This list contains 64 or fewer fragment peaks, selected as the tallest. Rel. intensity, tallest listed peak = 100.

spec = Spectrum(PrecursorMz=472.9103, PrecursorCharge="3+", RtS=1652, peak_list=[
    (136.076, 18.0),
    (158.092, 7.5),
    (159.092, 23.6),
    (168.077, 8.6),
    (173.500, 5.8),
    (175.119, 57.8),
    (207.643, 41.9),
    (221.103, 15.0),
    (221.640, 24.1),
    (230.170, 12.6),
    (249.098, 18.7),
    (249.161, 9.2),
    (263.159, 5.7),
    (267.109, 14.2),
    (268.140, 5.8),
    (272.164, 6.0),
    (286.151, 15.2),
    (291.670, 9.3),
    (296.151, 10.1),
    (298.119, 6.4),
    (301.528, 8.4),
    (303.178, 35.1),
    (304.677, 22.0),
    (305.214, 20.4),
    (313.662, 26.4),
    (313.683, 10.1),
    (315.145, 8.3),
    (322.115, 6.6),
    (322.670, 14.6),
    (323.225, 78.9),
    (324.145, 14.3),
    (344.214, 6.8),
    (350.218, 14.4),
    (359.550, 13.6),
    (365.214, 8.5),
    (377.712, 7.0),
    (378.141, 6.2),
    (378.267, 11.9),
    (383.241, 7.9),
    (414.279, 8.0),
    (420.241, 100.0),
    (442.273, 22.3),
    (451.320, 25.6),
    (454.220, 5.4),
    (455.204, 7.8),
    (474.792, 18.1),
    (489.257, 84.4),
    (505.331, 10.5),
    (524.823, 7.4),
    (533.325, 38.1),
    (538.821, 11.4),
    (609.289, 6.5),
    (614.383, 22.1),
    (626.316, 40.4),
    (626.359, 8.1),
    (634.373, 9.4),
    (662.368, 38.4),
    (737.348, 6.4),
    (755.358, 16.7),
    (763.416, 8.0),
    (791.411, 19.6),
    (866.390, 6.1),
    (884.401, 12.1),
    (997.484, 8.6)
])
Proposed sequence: [TMTpro]-DLEEHWQR
ID confidence: secure
Chemical formula: C56[13C]7H94N16[15N]2O19
Mass error: -1.9 ppm
Bonds covered: 7 of 7
From protein: Ecotropic viral integration site 5 (Evi5, A0A8I5ZM01)
Taxon: Rattus norvegicus
Precursor neutral mass: 1415.709 Da
Stretches of unproven order: none
Fragment annotation: y1-NH3 158.092 | imm(W) 159.092 | y1 175.119 | EH-H2O internal 249.098 | EH internal 267.109 | y2-NH3 286.151 | HW-CO internal 296.151 | y2 303.178 | intact tag 305.214 | y4²⁺ 313.662 | WQ internal 315.145 | HW internal 324.145 | b1 420.241 | y3 489.257 | a2 505.331 | b2 533.325 | y4-NH3 609.289 | y4 626.316 | a3 634.373 | b3 662.368 | y5-H2O 737.348 | y5 755.358 | a4 763.416 | b4 791.411 | y6-H2O 866.390 | y6 884.401 | y7 997.484

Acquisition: The sample was obtained from Rattus norvegicus. Experimental condition: material: whole brain. Digested with trypsin. The spectra come from Orbitrap Fusion, and fragmentation was by HCD.